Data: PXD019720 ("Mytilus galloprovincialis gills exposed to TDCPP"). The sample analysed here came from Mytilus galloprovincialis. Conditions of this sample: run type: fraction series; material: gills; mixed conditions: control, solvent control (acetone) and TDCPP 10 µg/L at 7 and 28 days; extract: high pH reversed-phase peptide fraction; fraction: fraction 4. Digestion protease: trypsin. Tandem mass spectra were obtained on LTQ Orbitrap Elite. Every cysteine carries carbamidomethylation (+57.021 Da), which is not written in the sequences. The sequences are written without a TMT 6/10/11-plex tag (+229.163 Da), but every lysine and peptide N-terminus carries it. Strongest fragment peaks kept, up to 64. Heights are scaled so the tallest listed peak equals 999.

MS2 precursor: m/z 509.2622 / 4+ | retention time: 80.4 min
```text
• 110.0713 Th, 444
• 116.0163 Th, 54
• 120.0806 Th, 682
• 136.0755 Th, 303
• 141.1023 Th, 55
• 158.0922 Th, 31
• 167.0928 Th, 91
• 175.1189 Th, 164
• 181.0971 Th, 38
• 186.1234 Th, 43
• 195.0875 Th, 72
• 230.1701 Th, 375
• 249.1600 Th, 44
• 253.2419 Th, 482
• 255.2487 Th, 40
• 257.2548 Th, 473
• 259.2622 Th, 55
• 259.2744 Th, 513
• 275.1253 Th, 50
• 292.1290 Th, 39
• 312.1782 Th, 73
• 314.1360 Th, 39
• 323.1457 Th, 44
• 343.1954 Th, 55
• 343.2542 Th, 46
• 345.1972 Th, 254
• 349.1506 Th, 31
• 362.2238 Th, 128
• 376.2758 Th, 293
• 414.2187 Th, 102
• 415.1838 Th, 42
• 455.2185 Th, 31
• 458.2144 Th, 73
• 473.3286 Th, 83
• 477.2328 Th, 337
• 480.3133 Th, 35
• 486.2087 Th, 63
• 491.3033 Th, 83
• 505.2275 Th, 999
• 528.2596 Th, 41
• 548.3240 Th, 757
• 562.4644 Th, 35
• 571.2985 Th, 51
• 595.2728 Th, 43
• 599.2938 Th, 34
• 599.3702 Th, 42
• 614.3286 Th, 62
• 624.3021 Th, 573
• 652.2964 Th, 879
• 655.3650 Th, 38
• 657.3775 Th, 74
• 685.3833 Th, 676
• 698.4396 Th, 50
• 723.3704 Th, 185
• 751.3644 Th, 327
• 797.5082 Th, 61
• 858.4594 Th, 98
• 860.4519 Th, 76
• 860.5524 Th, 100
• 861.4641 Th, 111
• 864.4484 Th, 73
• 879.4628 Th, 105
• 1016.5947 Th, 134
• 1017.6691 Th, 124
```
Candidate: DCFVIYQGHHGDK
Probability correct: 99%
Could also be: none close
Elemental formula: C85[13C]8H138N22[15N]2O25S
Monoisotopic mass: 2033.0195 Da
Explained intensity: 67%
Bonds covered: 10 of 12
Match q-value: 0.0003
Protein match: NADH-ubiquinone oxidoreductase 75 kDa subunit, mitochondrial (MGAL_10B061494, A0A8B6H6W6)
Position in protein: 657-669
Observed mass: 2033.020 Da
Fragment matches:
505.2275,b2
652.2964,b3
548.3240,y3
120.0806,F immonium
685.3833,y4
624.3021,a3
110.0713,H immonium
230.1701,whole tag
477.2328,a2
751.3644,b4
136.0755,Y immonium
376.2758,y1
345.1972,b1
723.3704,a4
879.4628,y6
167.0928,internal GH-28
491.3033,y2
864.4484,b5
195.0875,internal GH
486.2087,internal YQGH
343.1954,y4(2+)
275.1253,internal HH
323.1457,internal QGH
292.1290,internal YQ
349.1506,internal YQG